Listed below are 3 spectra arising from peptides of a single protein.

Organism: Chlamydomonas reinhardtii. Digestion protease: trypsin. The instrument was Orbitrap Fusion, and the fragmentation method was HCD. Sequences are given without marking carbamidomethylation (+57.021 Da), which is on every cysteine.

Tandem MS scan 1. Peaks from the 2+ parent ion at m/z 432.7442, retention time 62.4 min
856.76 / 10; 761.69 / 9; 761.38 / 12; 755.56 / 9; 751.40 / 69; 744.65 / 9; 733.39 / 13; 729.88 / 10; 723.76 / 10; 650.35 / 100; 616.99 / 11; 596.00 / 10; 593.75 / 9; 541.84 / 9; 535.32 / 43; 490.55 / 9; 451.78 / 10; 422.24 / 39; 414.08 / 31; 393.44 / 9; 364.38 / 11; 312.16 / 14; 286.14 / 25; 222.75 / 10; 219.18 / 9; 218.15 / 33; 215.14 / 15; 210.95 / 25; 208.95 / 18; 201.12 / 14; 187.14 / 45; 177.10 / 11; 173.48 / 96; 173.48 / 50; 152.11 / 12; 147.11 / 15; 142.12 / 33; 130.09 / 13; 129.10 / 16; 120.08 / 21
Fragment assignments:
| m/z | ion |
|---|---|
| 147.11 | y1 +K |
| 218.15 | y2 +A |
| 422.24 | y4 +GF |
| 535.32 | y5 +L |
| 650.35 | y6 +D |
| 751.40 | y7 +T |
| 215.14 | b2 +LT |
| 129.10 | y1-H2O |
| 130.09 | y1-NH3 |
| 201.12 | y2-NH3 |
| 733.39 | y7-H2O |
| 312.16 | b3-H2O |
| 187.14 | a2 |
| 286.14 | internal DLG |
| 120.08 | immonium F |
Best candidate: LTDLGFAK
Certainty: confident, 99%

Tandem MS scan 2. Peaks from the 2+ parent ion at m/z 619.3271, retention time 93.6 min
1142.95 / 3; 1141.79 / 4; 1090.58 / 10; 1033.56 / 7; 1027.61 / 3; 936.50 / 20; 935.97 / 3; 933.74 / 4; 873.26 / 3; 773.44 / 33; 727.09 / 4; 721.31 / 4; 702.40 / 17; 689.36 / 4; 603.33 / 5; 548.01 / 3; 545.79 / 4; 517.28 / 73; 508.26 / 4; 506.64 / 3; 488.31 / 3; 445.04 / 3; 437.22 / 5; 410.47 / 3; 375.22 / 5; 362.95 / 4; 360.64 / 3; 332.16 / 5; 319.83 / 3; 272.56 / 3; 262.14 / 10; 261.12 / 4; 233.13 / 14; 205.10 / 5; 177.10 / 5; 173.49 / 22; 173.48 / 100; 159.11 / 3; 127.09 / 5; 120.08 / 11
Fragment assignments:
| m/z | ion |
|---|---|
| 262.14 | y2 +DK |
| 375.22 | y3 +I |
| 488.31 | y4 +L |
| 603.33 | y5 +D |
| 702.40 | y6 +V |
| 773.44 | y7 +A |
| 936.50 | y8 +Y |
| 1033.56 | y9 +P |
| 517.28 | y9^2+ |
| 1090.58 | y10 +G |
| 545.79 | y10^2+ |
| 205.10 | b2 +FG |
| 177.10 | a2 |
| 233.13 | internal PY-CO |
| 261.12 | internal PY |
| 332.16 | internal PYA |
| 120.08 | immonium F |
Best candidate: FGPYAVDLIDK
Certainty: confident, 99%

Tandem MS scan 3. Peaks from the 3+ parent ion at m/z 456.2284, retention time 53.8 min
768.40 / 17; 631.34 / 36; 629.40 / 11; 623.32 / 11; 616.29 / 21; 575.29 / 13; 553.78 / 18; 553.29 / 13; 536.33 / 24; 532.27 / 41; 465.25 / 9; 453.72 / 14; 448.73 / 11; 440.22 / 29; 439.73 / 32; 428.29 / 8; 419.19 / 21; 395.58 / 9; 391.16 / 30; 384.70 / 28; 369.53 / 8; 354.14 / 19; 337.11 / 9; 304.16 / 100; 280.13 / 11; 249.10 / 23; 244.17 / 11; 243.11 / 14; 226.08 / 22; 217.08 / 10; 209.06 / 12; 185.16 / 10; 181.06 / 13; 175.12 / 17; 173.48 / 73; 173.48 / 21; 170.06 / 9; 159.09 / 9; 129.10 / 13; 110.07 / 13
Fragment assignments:
| m/z | ion |
|---|---|
| 175.12 | y1 +R |
| 304.16 | y2 +E |
| 419.19 | y3 +D |
| 532.27 | y4 +L |
| 631.34 | y5 +V |
| 768.40 | y6 +H |
| 384.70 | y6^2+ |
| 448.73 | y7^2+ +Q |
| 439.73 | y7-H2O^2+ |
| 440.22 | y7-NH3^2+ |
| 553.29 | y9-H2O^2+ |
| 553.78 | y9-NH3^2+ |
| 226.08 | b2-H2O |
| 354.14 | b3-H2O |
| 243.11 | internal NQ |
| 465.25 | internal HVLD |
| 110.07 | immonium H |
Best candidate: ENQVQHVLDER
Certainty: confident, 99%

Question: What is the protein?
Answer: Uncharacterized protein (CHLRE_16g669800v5, A0A2K3CUB1).

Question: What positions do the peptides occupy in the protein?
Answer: ENQVQHVLDER (135-145), LTDLGFAK (236-243), FGPYAVDLIDK (315-325).

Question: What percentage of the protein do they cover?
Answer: 7% of the protein: 30 of 413 residues.